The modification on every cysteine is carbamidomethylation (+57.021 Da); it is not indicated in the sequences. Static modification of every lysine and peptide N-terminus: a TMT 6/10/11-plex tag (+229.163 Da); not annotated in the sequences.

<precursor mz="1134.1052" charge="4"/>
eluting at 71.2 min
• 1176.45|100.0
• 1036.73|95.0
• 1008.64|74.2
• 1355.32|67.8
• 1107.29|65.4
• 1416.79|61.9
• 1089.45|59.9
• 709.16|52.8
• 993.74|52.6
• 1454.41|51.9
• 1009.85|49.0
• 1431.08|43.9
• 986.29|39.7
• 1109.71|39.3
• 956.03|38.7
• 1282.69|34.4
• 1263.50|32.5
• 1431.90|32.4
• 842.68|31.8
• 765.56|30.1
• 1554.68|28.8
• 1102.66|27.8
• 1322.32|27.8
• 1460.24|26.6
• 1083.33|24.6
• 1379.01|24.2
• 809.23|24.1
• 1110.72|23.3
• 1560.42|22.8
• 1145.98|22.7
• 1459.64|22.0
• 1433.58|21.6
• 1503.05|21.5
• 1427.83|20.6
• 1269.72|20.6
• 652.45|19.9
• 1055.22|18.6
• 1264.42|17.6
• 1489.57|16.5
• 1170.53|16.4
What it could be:
* TRYEDVNPVLLSGPEAPWRDPELLEGTCTPVQLVALIR: strong
Chemical formula: C200[13C]4H327N52[15N]O61S; Theoretical neutral mass: 4532.3940 Da; Explained intensity: 40%; Bond coverage: 13 of 37; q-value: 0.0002; Source protein: Multiple inositol polyphosphate phosphatase 1 (MINPP1, Q9UNW1); Location: 51-88; Organism: Homo sapiens; Observed mass: 4532.392 Da; Order not shown by the fragments: T1-V9, P14-A16, P17-D20, P21-L24, P30-R38
Annotation:
• 1176.45|100.0 n/a
• 1036.73|95.0 n/a
• 1008.64|74.2 y9
• 1355.32|67.8 n/a
• 1107.29|65.4 n/a
• 1416.79|61.9 b10
• 1089.45|59.9 n/a
• 709.16|52.8 b10(2+)
• 993.74|52.6 n/a
• 1454.41|51.9 n/a
• 1009.85|49.0 n/a
• 1431.08|43.9 y25(2+)
• 986.29|39.7 b16(2+)
• 1109.71|39.3 y10
• 956.03|38.7 n/a
• 1282.69|34.4 n/a
• 1263.50|32.5 b20(2+)
• 1431.90|32.4 n/a
• 842.68|31.8 b20(3+)
• 765.56|30.1 b11(2+)
• 1554.68|28.8 n/a
• 1102.66|27.8 n/a
• 1322.32|27.8 n/a
• 1460.24|26.6 n/a
• 1083.33|24.6 n/a
• 1379.01|24.2 n/a
• 809.23|24.1 b12(2+)
• 1110.72|23.3 y10+i
• 1560.42|22.8 n/a
• 1145.98|22.7 n/a
• 1459.64|22.0 y26(2+)
• 1433.58|21.6 n/a
• 1503.05|21.5 y27(2+)
• 1427.83|20.6 y13
• 1269.72|20.6 y11
• 652.45|19.9 b9(2+)
• 1055.22|18.6 b26(3+)
• 1264.42|17.6 n/a
• 1489.57|16.5 b24(2+)
• 1170.53|16.4 n/a

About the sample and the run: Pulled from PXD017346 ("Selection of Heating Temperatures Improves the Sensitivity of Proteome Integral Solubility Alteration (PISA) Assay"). Derived from Homo sapiens. Experimental condition: material: cell line lysate. Cleavage enzyme: trypsin. Mass spectrometer: Orbitrap Fusion. Fragmentation method: CID. Fragments were measured at unit resolution, so match them within 0.5 m/z.